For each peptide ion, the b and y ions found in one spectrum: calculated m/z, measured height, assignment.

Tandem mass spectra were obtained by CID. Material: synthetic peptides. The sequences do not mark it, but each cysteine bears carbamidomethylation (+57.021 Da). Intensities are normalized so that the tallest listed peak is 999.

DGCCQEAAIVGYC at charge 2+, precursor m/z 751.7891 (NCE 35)
333.086 12 b3
342.112 120 y2
399.133 426 y3
493.117 24 b4
498.202 709 y4
611.286 443 y5
621.176 107 b5
682.323 201 y6
821.255 200 b7
882.403 190 y8
892.292 450 b8
1005.376 949 b9
1010.461 69 y9
1104.445 999 b10
1161.466 110 b11
1170.492 8 y10
1324.530 278 b12
1330.522 4 y11
1387.544 4 y12

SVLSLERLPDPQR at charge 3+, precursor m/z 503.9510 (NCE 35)
175.119 3 y1
187.108 86 b2
200.619 8 y3^2+
258.132 1 y4^2+
300.192 37 b3
303.178 1 y2
306.659 122 y5^2+
363.201 3 y6^2+
387.224 16 b4
393.229 50 b7^2+
400.230 92 y3
441.251 46 y7^2+
449.771 89 b8^2+
498.298 21 b9^2+
515.257 9 y4
555.811 13 b10^2+
562.315 63 y9^2+
604.338 1 b11^2+
605.831 212 y10^2+
612.310 144 y5
629.350 7 b6
662.373 999 y11^2+
668.367 3 b12^2+
711.907 2 y12^2+
725.394 5 y6
785.452 25 b7
881.495 1 y7
898.536 45 b8
1110.615 1 b10

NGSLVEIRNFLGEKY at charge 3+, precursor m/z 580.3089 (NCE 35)
172.072 17 b2
182.081 77 y1
259.104 41 b3
305.166 10 y5^2+
310.176 31 y2
372.188 37 b4
378.700 9 y6^2+
435.246 21 b8^2+
435.721 21 y7^2+
439.219 28 y3
471.256 41 b5
492.267 17 b9^2+
496.240 286 y4
513.772 141 y8^2+
565.801 72 b10^2+
570.314 192 y9^2+
600.299 25 b6
609.324 121 y5
622.343 37 b11^2+
634.835 572 y10^2+
650.854 43 b12^2+
684.370 823 y11^2+
713.383 36 b7
715.375 92 b13^2+
740.912 999 y12^2+
756.393 35 y6
779.423 719 b14^2+
784.428 516 y13^2+
812.938 270 y14^2+
869.484 5 b8
870.436 37 y7
983.527 3 b9
1026.537 2 y8
1130.595 3 b10
1139.621 1 y9
1243.679 2 b11
1300.701 1 b12
1429.743 2 b13

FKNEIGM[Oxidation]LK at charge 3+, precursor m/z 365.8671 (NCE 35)
147.113 5 y1
195.610 2 b3^2+
204.120 1 y3^2+
232.631 23 y4^2+
260.132 52 b4^2+
260.197 52 y2
276.171 12 b2
289.173 31 y5^2+
316.674 338 b5^2+
390.214 6 b3
407.232 15 y3
410.715 11 y7^2+
418.702 11 b7^2+
464.254 999 y4
474.763 88 y8^2+
475.244 88 b8^2+
519.256 194 b4
577.338 33 y5
632.340 7 b5
689.362 1 b6
706.380 1 y6
820.423 1 y7
836.397 1 b7

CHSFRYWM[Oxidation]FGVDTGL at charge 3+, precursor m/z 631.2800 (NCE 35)
189.123 73 y2
193.068 4 b3^2+
266.602 5 b4^2+
290.171 108 y3
298.097 34 b2
385.129 9 b3
405.198 200 y4
426.185 13 b6^2+
504.266 52 y5
519.224 86 b7^2+
532.197 36 b4
561.288 59 y6
592.742 187 b8^2+
666.276 129 b9^2+
680.821 6 y11^2+
688.298 8 b5
694.787 195 b10^2+
708.356 49 y7
744.321 999 b11^2+
754.356 8 y12^2+
797.872 33 y13^2+
801.834 803 b12^2+
851.362 26 b6
855.392 51 y8
866.401 25 y14^2+
1037.441 27 b7
1041.471 7 y9
1184.476 6 b8
1331.545 2 b9

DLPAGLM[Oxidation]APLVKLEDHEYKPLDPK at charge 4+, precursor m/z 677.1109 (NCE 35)
229.118 28 b2
233.146 1 y6^3+
244.166 175 y2
326.171 11 b3
359.193 1 y3
376.201 1 y9^3+
397.208 13 b4
414.544 1 y10^3+
430.747 5 y7^2+
454.230 9 b5
472.277 3 y4
495.252 3 y12^3+
495.269 3 y8^2+
563.798 21 y9^2+
567.314 7 b6
569.329 5 y5
572.971 7 b16^3+
608.668 5 y15^3+
615.985 65 b17^3+
664.698 35 y17^3+
668.389 32 b13^2+
670.340 2 b18^3+
697.424 6 y6
713.038 7 b19^3+
713.710 39 y18^3+
714.349 26 b7
732.910 4 b14^2+
742.375 14 y12^2+
745.389 999 b20^3+
751.405 52 y19^3+
783.084 15 b21^3+
785.386 10 b8
790.424 33 b15^2+
794.091 158 y21^3+
806.422 14 y13^2+
821.426 453 b22^3+
826.442 987 y22^3+
853.777 8 b23^3+
855.957 9 y14^2+
858.953 14 b16^2+
860.488 12 y7
864.136 5 y23^3+
912.499 3 y15^2+
923.474 8 b17^2+
961.025 1 y16^2+
989.530 2 y8
995.523 1 b10
1069.054 17 b19^2+
1070.061 8 y18^2+
1094.591 2 b11
1117.580 80 b20^2+
1126.589 3 y9
1126.603 3 y19^2+
1174.122 1 b21^2+
1190.633 2 y21^2+
1222.686 1 b12
1241.616 1 y10
1295.701 1 y23^2+

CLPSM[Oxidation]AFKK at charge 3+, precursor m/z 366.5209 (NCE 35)
138.108 2 y2^2+
147.113 20 y1
247.160 60 y4^2+
274.122 163 b2
275.208 31 y2
320.678 14 y5^2+
371.175 6 b3
412.720 999 y7^2+
422.276 14 y3
458.207 7 b4
469.262 20 y8^2+
476.225 31 b8^2+
493.313 78 y4
605.242 6 b5
640.349 6 y5
676.279 2 b6
727.381 2 y6
823.348 1 b7
824.433 2 y7

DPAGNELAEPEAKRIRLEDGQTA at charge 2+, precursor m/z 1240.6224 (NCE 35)
455.188 1 b5
584.231 3 b6
679.381 3 y12^2+
697.315 4 b7
733.336 2 y7
768.352 6 b8
792.429 56 y14^2+
796.407 2 b15^2+
856.950 8 y15^2+
874.458 7 b16^2+
889.437 6 y8
892.469 6 y16^2+
897.395 27 b9
931.000 5 b17^2+
949.010 65 y17^2+
994.448 1 b10
995.521 768 b18^2+
1002.521 12 y9
1013.532 10 y18^2+
1053.035 425 b19^2+
1070.553 13 y19^2+
1081.545 9 b20^2+
1099.064 103 y20^2+
1123.490 8 b11
1134.583 191 y21^2+
1145.575 9 b21^2+
1158.623 10 y10
1183.109 999 y22^2+
1194.527 3 b12
1196.099 5 b22^2+
1286.718 2 y11
1322.622 2 b13
1357.755 23 y12
1478.723 4 b14
1486.797 1 y13
1583.850 53 y14
1591.807 1 b15
1712.893 2 y15
1747.909 1 b16
1783.930 1 y16
1897.014 1 y17
1990.035 1 b18

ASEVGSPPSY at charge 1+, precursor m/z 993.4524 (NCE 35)
288.119 1 b3
366.166 54 y3
387.187 2 b4
444.209 1 b5
463.219 999 y4
531.241 6 b6
550.251 43 y5
607.272 43 y6
628.294 13 b7
706.341 43 y7
725.346 7 b8
812.378 93 b9
835.383 15 y8
922.415 2 y9

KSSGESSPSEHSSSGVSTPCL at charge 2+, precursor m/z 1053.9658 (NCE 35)
292.133 1 y2
303.166 2 b3
389.185 999 y3
489.230 82 b5
490.233 121 y4
557.244 5 b11^2+
566.259 4 y11^2+
576.262 31 b6
577.265 69 y5
600.760 7 b12^2+
630.780 3 y12^2+
644.276 3 b13^2+
663.294 177 b7
676.333 23 y6
716.303 34 b15^2+
733.355 53 y7
760.347 1 b8
765.837 173 b16^2+
809.353 37 b17^2+
809.854 37 y16^2+
820.387 51 y8
847.379 80 b9
859.877 213 b18^2+
902.886 19 y18^2+
907.419 74 y9
908.403 49 b19^2+
946.402 40 y19^2+
976.422 303 b10
988.419 516 b20^2+
989.918 125 y20^2+
994.451 115 y10
1113.481 380 b11
1131.510 309 y11
1200.513 176 b12
1260.552 99 y12
1287.545 133 b13
1347.584 27 y13
1374.577 138 b14
1431.598 80 b15
1444.637 391 y14
1530.667 667 b16
1531.669 349 y15
1617.699 149 b17
1618.701 188 y16
1718.746 953 b18
1747.744 11 y17
1804.765 24 y18
1815.799 1 b19
1891.797 11 y19
1978.829 10 y20